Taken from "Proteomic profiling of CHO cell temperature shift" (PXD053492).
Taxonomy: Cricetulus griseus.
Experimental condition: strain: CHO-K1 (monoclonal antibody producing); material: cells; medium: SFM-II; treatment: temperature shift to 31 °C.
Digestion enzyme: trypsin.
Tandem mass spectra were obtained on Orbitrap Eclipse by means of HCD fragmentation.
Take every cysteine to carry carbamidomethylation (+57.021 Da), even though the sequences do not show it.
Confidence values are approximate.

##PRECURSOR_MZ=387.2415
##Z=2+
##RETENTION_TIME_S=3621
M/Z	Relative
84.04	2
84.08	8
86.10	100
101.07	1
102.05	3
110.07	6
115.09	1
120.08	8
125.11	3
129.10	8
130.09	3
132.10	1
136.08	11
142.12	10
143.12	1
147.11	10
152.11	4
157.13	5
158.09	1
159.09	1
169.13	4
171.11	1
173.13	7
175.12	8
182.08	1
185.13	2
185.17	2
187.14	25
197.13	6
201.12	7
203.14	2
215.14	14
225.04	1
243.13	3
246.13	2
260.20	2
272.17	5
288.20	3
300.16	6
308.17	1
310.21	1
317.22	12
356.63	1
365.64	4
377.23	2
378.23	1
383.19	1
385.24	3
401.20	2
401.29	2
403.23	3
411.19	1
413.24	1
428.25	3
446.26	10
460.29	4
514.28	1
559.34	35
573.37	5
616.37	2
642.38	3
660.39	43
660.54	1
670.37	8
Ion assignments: [(147.11, "y1 +K"), (260.20, "y2 +I"), (317.22, "y3 +G"), (446.26, "y4 +E"), (559.34, "y5 +L"), (660.39, "y6 +T"), (215.14, "b2 +LT"), (129.10, "y1-H2O"), (130.09, "y1-NH3"), (428.25, "y4-H2O"), (642.38, "y6-H2O"), (197.13, "b2-H2O"), (310.21, "b3-H2O"), (187.14, "a2"), (378.23, "precursor-H2O++"), (143.12, "internal GI-CO"), (171.11, "internal GI"), (243.13, "internal LE"), (300.16, "internal LEG"), (401.20, "internal TLEG"), (413.24, "internal LEGI"), (84.04, "imm. E-H2O"), (84.08, "imm. K-NH3"), (86.10, "imm. L/I"), (102.05, "imm. E")]
Top hit: LTLEGIK [65%] or LTLEGLK [25%] or ITLEVAK [5%]